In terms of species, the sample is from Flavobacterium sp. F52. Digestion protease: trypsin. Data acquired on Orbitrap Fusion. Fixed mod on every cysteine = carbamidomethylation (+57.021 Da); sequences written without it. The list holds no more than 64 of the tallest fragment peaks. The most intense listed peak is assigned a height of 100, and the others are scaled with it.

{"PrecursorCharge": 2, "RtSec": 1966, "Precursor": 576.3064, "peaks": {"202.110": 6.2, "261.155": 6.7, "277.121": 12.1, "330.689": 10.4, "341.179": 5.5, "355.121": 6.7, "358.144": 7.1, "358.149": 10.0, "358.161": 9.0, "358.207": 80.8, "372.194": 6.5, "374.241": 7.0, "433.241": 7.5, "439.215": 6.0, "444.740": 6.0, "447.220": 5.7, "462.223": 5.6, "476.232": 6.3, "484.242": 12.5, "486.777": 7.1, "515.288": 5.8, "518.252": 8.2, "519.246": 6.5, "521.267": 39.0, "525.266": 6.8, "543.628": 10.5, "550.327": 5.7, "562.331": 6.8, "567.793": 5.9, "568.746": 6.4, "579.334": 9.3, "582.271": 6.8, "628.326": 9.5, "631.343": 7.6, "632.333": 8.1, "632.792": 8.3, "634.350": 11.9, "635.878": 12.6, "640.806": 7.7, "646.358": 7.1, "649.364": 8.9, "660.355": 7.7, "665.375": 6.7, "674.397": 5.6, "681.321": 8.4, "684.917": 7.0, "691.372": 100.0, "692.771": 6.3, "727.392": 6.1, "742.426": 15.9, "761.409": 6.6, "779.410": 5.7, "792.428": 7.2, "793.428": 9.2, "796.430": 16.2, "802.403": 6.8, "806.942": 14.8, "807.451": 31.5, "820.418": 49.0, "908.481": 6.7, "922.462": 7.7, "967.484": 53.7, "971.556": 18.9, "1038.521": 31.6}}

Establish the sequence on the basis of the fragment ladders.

Precursor at m/z 576.3064 and 2+, hence neutral mass 1150.598 Da.

y ladder (C-terminus first), start = water + proton (19.018):
y2 261.155: +242.137 = tentatively E + L/I, or K + N, order unknown
y3 358.207: +97.052 = P
y4 521.267: +163.060 = Y
y5 634.350: +113.083 = L/I
y6 691.372: +57.022 = G
y7 820.418: +129.046 = E
y8 967.484: +147.066 = F
y9 1038.521: +71.037 = A
From the last y ion to the intact peptide (MH+): 113.08 = L/I

Take a proton (1.007) as the start and read the b series from the N-terminus:
b? 518.252: +517.245 = an unassigned stretch
b? 631.343: +113.091 = L/I

Partial sequence: LAFEGLYP[gap 242.137]. Each L may be isoleucine.

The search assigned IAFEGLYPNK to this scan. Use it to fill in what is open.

242.137 Da is NK, whose residues add up to 242.138.
Total: 1150.602 Da calculated, 1150.598 Da from the precursor.

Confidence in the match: very high, 99%
Peak annotations:
261.155  y2
341.179  y3-NH3
358.207  y3
447.220  internal FEGL
484.242  y8++
518.252  b5
521.267  y4
567.793  p-NH3++
631.343  b6
634.350  y5
691.372  y6
802.403  y7-H2O
820.418  y7
967.484  y8
1038.521  y9